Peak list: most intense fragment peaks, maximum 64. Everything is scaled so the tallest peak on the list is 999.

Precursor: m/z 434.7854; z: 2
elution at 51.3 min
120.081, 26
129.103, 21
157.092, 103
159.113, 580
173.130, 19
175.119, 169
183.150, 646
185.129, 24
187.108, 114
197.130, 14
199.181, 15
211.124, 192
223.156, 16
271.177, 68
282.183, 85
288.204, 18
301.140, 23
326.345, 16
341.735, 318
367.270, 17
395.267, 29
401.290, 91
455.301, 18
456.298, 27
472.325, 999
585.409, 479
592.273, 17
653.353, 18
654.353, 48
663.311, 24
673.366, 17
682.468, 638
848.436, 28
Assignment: SVPIALLR - 99%
PTMs: none | Explained intensity: 74% | Cleavages seen: 6 of 7 | Neutral mass: 867.556 Da
Peaks accounted for:
159.113	a2
175.119	y1
185.129	internal IA
187.108	b2
197.130	internal VP
271.177	y2-NH3
282.183	internal PIA
288.204	y2
341.735	y6++
395.267	internal PIAL
401.290	y3
455.301	y4-NH3
472.325	y4
585.409	y5
682.468	y6

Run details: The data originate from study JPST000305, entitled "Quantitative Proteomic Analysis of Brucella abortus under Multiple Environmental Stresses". The sample originates from Brucella abortus. Proteins were cut into peptides with trypsin. Acquisition was done on Q Exactive.